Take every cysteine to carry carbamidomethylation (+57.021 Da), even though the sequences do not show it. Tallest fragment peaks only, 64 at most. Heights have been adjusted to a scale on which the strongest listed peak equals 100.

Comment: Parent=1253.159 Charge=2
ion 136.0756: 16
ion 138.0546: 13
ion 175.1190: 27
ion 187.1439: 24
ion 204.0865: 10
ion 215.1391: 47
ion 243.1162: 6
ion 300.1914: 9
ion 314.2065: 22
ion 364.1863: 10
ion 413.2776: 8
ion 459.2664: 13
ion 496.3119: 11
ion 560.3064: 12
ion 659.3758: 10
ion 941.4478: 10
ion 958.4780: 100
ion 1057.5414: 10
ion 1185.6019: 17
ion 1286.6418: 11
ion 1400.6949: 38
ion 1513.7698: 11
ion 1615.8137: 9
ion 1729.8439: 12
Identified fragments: 175.1190 [y1], 459.2664 [y4], 958.4780 [y8], 1057.5414 [y9], 1185.6019 [y11], 1286.6418 [y12], 1400.6949 [y13], 1513.7698 [y14], 1729.8439 [y16], 215.1391 [b2], 314.2065 [b3], 413.2776 [b4], 941.4478 [y8-17], 496.3119 [b5-18], 659.3758 [b6-18], 187.1439 [a2], 300.1914 [VVT internal], 364.1863 [VTY internal], 136.0756 [Imm-Y]
Candidates, best first:
1) TLVVTYVDTINTGAVPCLENAVR - very strong
Theoretical neutral mass: 2504.2945 Da
Matched intensity: 89%
Bond coverage: 12 of 22
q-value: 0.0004
Order not fixed by the main ion series: T1-L2, T5-V7, D8-T9, G13-A14, P16-E19, N20-V22

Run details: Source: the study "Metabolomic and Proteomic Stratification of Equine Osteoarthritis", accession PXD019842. The material is from Equus caballus. Recorded for this sample: material: synovial fluid; extract: ProteoMiner depleted. The proteins had been digested by trypsin. Data acquired on Q Exactive.